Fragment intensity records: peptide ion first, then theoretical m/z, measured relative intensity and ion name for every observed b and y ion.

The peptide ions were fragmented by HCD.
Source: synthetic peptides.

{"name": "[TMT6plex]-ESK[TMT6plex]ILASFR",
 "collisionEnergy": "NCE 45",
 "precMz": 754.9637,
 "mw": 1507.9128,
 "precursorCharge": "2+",
 "mz_values": [175.119,322.187,359.213,409.219,446.245,458.797,480.257,515.339,550.858,575.861,593.341,594.374,706.425,803.503,916.587,1029.671,1063.682,1100.708,1150.715],
 "intensity_values": [100,14,52,12,21,27,19,33,18,5,17,10,13,28,23,15,3,7,19],
 "ann": ["y1","y2","b1","y3","b2","b4++","y4","b5++","b6++","y8++","y5","b7++","y6","b3","b4","b5","y7","b6","y8"]}

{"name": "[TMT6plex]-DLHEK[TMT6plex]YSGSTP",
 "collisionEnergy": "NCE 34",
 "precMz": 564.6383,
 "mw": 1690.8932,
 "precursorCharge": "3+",
 "mz_values": [116.071,217.118,298.174,345.197,362.695,458.281,541.324,595.340,622.856,666.372,694.882,738.398,788.922,968.525],
 "intensity_values": [100,19,24,30,19,22,35,11,19,12,31,38,18,1],
 "ann": ["y1","y2","b3++","b1","b4++","b2","b5++","b3","b6++","b7++","b8++","b9++","b10++","y7"]}

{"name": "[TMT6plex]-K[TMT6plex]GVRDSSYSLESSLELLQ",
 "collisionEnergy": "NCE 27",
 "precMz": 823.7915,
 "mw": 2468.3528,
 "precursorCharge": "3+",
 "mz_values": [147.076,260.160,373.245,502.287,507.827,676.390,719.906,776.448,840.970,884.486,928.002,984.544,1031.562,1049.065,1105.607,1162.149],
 "intensity_values": [51,38,6,2,6,2,2,6,19,9,19,17,2,100,75,30],
 "ann": ["y1","y2","y3","y4","b5++","b8++","b9++","b10++","b11++","b12++","b13++","b14++","y9","b15++","b16++","b17++"]}

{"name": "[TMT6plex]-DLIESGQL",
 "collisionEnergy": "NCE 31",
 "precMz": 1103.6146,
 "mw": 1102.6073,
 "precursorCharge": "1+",
 "mz_values": [345.197,458.281,571.365,700.408,787.440,844.461,972.520],
 "intensity_values": [47,89,86,100,50,33,51],
 "ann": ["b1","b2","b3","b4","b5","b6","b7"]}

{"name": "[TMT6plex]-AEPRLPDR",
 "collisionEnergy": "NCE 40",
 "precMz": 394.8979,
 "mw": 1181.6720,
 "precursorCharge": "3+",
 "mz_values": [175.119,194.103,290.146,301.207,328.696,342.206,377.222,387.199,398.748,430.250,500.283,504.787,527.303],
 "intensity_values": [100,2,7,68,3,20,35,40,1,63,24,2,4],
 "ann": ["y1","y3++","y2","b1","y5++","b4++","y6++","y3","b5++","b2","y4","b7++","b3"]}